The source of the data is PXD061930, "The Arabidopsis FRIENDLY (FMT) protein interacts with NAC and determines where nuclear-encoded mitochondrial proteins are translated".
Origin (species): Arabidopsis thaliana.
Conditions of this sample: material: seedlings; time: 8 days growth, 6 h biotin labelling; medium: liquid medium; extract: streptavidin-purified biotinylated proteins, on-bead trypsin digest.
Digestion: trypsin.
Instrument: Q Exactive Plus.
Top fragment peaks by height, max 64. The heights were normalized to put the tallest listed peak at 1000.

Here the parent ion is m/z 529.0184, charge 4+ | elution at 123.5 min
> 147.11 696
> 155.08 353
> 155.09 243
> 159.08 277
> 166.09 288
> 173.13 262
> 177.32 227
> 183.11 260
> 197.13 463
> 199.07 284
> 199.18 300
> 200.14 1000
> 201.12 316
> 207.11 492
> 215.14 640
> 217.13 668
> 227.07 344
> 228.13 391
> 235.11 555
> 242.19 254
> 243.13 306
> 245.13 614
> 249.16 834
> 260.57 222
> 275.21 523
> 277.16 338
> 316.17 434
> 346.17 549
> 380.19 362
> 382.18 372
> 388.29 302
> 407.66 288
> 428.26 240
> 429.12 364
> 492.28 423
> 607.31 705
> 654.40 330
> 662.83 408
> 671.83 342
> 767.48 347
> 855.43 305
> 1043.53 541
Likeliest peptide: YLSFFLEDDSELEHIKK (near certain, 99%)
Modified residues: none
Formula: C98H145N21O31
Explained intensity: 37%
Bonds covered: 9 of 16
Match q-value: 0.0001
Residues whose order the peaks leave open: Y1-L2, S3-L6, S10-E11, E13-H14
Fragment matches:
147.11,y1+
249.16,a2+
275.21,y2+
277.16,b2+
346.17,b3-H2O+
380.19,int. LEH
382.18,int. SFF
388.29,y3+
492.28,y8++
607.31,y10++
654.40,y5+
662.83,y11-H2O++
671.83,y11++
767.48,y6+